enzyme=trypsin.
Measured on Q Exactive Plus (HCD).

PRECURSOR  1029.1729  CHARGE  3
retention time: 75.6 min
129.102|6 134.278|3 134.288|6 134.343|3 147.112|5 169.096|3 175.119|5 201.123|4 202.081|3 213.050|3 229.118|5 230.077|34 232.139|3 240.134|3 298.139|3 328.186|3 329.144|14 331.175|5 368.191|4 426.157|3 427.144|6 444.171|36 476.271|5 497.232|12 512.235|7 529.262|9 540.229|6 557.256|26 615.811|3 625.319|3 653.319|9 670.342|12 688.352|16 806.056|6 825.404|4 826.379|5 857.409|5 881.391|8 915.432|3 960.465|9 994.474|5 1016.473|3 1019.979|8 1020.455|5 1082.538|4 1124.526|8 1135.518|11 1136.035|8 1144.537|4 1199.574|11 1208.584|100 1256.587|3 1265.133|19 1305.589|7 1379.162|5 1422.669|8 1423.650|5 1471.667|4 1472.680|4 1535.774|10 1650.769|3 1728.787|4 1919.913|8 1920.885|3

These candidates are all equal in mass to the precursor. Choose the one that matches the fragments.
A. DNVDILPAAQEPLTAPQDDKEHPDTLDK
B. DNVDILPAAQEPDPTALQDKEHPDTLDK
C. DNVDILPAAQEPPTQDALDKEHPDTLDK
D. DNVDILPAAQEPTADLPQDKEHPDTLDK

D; DNVDILPAAQEPTADLPQDKEHPDTLDK. In terms of matched b and y ions, the counts are 17 for A, 17 for B, 17 for C and 20 for D.

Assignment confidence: 99%
Matched peaks: 147.112 [y1] | 476.271 [y4] | 688.352 [y6] | 825.404 [y7] | 1082.538 [y9] | 1422.669 [y12] | 1535.774 [y13] | 1650.769 [y14] | 1919.913 [y17] | 960.465 [y17^2] | 1124.526 [y20^2] | 1208.584 [y22^2] | 1265.133 [y23^2] | 1379.162 [y25^2] | 230.077 [b2] | 329.144 [b3] | 444.171 [b4] | 557.256 [b5] | 670.342 [b6] | 1199.574 [b22^2] | 129.102 [y1-H2O] | 1016.473 [y18-NH3^2] | 213.050 [b2-NH3] | 426.157 [b4-H2O] | 427.144 [b4-NH3] | 540.229 [b5-NH3] | 653.319 [b6-NH3] | 202.081 [a2] | 529.262 [a5] | 169.096 [internal PA] | 201.123 [internal DI-CO] | 229.118 [internal DI] | 240.134 [internal PAA] | 328.186 [internal VDI] | 368.191 [internal PAAQ] | 497.232 [internal PAAQE]